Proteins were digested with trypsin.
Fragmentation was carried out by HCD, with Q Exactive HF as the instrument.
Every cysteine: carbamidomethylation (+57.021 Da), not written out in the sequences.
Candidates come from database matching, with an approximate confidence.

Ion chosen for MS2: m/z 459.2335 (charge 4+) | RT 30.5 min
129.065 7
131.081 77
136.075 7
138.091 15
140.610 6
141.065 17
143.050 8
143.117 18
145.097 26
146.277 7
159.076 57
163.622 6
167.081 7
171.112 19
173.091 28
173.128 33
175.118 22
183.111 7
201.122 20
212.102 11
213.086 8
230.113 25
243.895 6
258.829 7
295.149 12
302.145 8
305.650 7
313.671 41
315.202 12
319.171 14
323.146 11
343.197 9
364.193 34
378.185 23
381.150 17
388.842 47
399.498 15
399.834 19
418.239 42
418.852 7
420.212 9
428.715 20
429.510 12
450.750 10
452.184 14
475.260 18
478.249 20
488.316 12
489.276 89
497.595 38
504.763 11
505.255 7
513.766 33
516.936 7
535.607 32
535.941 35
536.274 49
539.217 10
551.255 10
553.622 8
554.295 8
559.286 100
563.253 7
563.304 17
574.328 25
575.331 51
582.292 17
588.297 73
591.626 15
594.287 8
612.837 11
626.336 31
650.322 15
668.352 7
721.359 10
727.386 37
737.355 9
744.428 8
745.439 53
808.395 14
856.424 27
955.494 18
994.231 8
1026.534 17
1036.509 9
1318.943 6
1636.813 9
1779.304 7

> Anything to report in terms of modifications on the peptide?
No modification to report.

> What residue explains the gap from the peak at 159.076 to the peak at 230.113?
Measured gap 71.037 versus residue mass 71.037: a match to alanine (A).

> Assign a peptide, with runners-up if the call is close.
ASAGGHEVVAVETHAVSGR
Confidence: very strong

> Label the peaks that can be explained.
559.29 y17+++, 489.28 y5+, 131.08 a2+, 588.30 y18+++, 159.08 b2+, 536.27 y16+++ 13C2, 418.24 y4+, 313.67 y6++, 497.60 y14+++, 727.39 y7+, 535.94 y16+++ 13C, 364.19 y7++, 513.77 y10++, 535.61 y16+++, 626.34 y6+, 856.42 y8+, 230.11 b3+, 175.12 y1+, 428.72 y8++, 478.25 y9++, 171.11 int VA, 955.49 y9+, 143.12 int VA-CO, 141.07 b2-H2O+, 1026.53 y10+, 381.15 int GGHE, 563.30 y11++, 808.40 b9+, 319.17 y3+, 212.10 b3-H2O+, 323.15 int AGGH, 504.76 y10-H2O++, 612.84 y12++, 554.30 y11-H2O++, 302.15 y3-NH3+, 129.07 int AG, 505.26 y10-NH3++, 668.35 y13-H2O++